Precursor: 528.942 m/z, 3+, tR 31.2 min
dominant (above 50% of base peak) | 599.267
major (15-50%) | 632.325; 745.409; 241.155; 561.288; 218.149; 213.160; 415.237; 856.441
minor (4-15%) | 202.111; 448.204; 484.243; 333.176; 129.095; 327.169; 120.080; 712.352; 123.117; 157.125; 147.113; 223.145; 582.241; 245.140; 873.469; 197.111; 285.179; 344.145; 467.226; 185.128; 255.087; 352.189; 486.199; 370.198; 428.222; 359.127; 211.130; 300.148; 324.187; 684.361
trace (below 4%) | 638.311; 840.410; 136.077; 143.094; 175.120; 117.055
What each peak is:
- y1, 147.11
- y2, 218.15
- y3, 333.18
- y4, 448.20
- y5, 561.29
- y6, 632.33
- y7, 745.41
- y8, 873.47
- b2, 241.16
- b3, 370.20
- b4, 484.24
- b5, 599.27
- b6, 712.35
- b7, 840.41
- y8-NH3, 856.44
- b2-H2O, 223.15
- b3-H2O, 352.19
- b5-NH3, 582.24
- a2, 213.16
- a6, 684.36
- internal IA, 185.13
- internal LDD, 344.15
Candidates, best first:
- (+26.02)-ITENDIQIALDDAK 0.85
- none of these 0.15
Calculated monoisotopic mass: 1583.8043 Da
Matched intensity: 70%
Bonds covered: 12 of 13
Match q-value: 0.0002
From protein: Apolipoprotein B-100 (APOB, P04114)
Precursor neutral mass: 1583.804 Da
Residues the ladder does not order: I1-T2

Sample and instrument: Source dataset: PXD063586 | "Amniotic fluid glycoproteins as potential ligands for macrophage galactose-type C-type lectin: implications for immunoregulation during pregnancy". The sample was sourced from Homo sapiens. Recorded for this sample: material: amniotic fluid. The protease here was trypsin. Acquisition was done on Orbitrap Exploris 480.